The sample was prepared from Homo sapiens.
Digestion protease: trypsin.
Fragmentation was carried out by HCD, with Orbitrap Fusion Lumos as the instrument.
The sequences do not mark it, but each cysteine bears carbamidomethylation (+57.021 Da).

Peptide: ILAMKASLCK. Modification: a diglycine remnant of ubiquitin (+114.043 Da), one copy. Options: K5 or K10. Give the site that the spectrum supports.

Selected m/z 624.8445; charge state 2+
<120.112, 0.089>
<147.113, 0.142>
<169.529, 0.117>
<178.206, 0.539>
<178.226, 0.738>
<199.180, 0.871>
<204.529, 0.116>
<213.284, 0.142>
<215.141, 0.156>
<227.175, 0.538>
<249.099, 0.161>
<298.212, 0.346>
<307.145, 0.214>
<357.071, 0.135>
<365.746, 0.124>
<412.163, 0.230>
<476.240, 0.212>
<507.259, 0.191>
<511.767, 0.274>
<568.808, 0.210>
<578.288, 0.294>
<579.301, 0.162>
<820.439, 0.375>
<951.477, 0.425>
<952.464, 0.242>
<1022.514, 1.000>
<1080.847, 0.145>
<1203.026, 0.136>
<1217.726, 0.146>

The site is K5, that is, ILAMK[GG]ASLCK. Ion(s) y1 at 147.113, y2 at 307.145 and y4 at 507.259: match for K5, no match for K10.

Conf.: almost certain
Peak identities: 147.11 -> y1, 307.15 -> y2, 507.26 -> y4, 820.44 -> y6, 951.48 -> y7, 476.24 -> y7++, 1022.51 -> y8, 227.18 -> b2, 298.21 -> b3, 199.18 -> a2